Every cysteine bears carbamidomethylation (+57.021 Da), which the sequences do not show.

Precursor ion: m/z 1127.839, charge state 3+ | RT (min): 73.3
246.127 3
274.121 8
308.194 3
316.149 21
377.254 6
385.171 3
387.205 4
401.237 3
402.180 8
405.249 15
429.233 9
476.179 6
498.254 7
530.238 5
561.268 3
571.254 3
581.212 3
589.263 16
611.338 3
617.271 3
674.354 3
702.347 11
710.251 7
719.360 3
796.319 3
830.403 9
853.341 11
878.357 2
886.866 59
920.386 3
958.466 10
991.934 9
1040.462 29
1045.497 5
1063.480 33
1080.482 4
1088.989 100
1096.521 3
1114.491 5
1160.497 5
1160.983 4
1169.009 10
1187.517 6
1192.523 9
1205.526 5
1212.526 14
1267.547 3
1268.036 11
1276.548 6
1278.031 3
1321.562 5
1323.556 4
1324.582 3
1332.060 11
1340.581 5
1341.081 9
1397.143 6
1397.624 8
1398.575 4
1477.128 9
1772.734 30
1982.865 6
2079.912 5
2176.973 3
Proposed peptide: SDIICLQQSCPPPIPGCHEEPIGGFCCPR (99%)
Elemental formula: C142H221N41O45S5
Calculated monoisotopic mass: 3380.4869 Da
Bonds covered: 16 of 28
Order taken from the database: S1-I3, P13-I14, P15-H18, P21-I22, G24-R29
Assignments:
246.127 3 int(IC-CO)
274.121 8 int(IC)
308.194 3 int(PPI)
316.149 21 b(3)
377.254 6 ?
385.171 3 ?
387.205 4 int(IIC)
401.237 3 a(4)
402.180 8 int(CLQ)
405.249 15 int(PPPI)
429.233 9 b(4)
476.179 6 ?
498.254 7 ?
530.238 5 int(CLQQ)
561.268 3 a(5)
571.254 3 b(5)-H2O
581.212 3 int(PGCHE)
589.263 16 b(5)
611.338 3 ?
617.271 3 ?
674.354 3 a(6)
702.347 11 b(6)
710.251 7 int(PGCHEE)
719.360 3 ?
796.319 3 y(6)
830.403 9 b(7)
853.341 11 y(7)
878.357 2 y(15)-NH3++
886.866 59 y(15)++
920.386 3 ?
958.466 10 b(8)
991.934 9 y(17)++
1040.462 29 y(18)++
1045.497 5 b(9)
1063.480 33 y(9)
1080.482 4 y(19)-NH3++
1088.989 100 y(19)++
1096.521 3 ?
1114.491 5 ?
1160.497 5 y(20)-NH3++
1160.983 4 ?
1169.009 10 y(20)++
1187.517 6 b(10)-H2O
1192.523 9 y(10)
1205.526 5 b(10)
1212.526 14 y(21)++
1267.547 3 y(22)-H2O++
1268.036 11 y(22)-NH3++
1276.548 6 y(22)++
1278.031 3 ?
1321.562 5 y(11)
1323.556 4 ?
1324.582 3 ?
1332.060 11 y(23)-NH3++
1340.581 5 y(23)++
1341.081 9 y(23)++ iso1
1397.143 6 ?
1397.624 8 ?
1398.575 4 ?
1477.128 9 y(25)++
1772.734 30 y(15)
1982.865 6 y(17)
2079.912 5 y(18)
2176.973 3 y(19)

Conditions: Species sampled: Nasonia vitripennis. The proteins underwent trypsin digestion. What were the spectra measured on? Q Exactive HF.